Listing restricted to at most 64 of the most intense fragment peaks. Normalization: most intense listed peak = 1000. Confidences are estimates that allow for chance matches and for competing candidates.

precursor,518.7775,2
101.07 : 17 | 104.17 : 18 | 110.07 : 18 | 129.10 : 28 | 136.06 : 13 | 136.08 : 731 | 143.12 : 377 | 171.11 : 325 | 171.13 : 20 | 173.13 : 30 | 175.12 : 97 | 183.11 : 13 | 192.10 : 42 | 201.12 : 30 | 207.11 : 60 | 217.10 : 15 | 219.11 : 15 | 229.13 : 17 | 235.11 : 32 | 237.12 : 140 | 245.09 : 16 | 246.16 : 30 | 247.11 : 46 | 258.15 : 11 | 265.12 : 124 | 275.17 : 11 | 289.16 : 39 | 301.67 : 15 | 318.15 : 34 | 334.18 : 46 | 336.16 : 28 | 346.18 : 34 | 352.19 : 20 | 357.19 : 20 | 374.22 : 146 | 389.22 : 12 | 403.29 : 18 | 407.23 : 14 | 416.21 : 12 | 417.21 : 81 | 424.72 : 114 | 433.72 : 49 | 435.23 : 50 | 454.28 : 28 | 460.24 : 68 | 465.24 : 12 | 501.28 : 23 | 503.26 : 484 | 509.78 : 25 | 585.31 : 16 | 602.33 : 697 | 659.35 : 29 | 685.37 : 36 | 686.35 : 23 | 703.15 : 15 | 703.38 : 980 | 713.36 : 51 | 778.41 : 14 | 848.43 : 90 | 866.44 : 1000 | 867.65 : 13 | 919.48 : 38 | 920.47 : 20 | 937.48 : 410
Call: VAYTVEQAR [0.99]
Formula: C45H73N13O15
Calculated monoisotopic mass: 1035.5349 Da
Precursor mass error: +5.3 ppm
Explained intensity: 92%
Peak identities: 101.07 is imm(Q) | 136.08 is imm(Y) | 143.12 is a2+ | 171.11 is b2+ | 173.13 is TV-CO internal | 175.12 is y1+ | 183.11 is TV-H2O internal | 201.12 is TV internal | 207.11 is AY-CO internal | 229.13 is y2-NH3+ | 235.11 is AY internal | 237.12 is YT-CO internal | 246.16 is y2+ | 247.11 is YT-H2O internal | 265.12 is YT internal | 301.67 is y5++ | 318.15 is AYT-H2O internal | 334.18 is b3+ | 336.16 is AYT internal | 352.19 is y6++ | 357.19 is y3-NH3+ | 374.22 is y3+ | 407.23 is a4+ | 417.21 is b4-H2O+ | 424.72 is y7-H2O++ | 433.72 is y7++ | 435.23 is b4+ | 460.24 is y8-H2O++ | 503.26 is y4+ | 509.78 is p-H2O++ | 602.33 is y5+ | 685.37 is y6-H2O+ | 686.35 is y6-NH3+ | 703.38 is y6+ | 848.43 is y7-H2O+ | 866.44 is y7+ | 937.48 is y8+

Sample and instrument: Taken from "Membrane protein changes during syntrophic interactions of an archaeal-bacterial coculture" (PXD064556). The study covers Nitratidesulfovibrio vulgaris str. Hildenborough and Methanococcus maripaludis S2. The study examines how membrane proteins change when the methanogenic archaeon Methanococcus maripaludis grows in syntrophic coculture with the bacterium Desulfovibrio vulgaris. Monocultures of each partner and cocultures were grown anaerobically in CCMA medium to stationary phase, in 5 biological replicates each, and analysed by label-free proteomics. Experimental condition: material: whole cells; medium: CCMA medium, anaerobic, 37 °C; time: stationary phase. Proteins were cut into peptides with trypsin. Instrument: Orbitrap Exploris 480; fragmentation: HCD.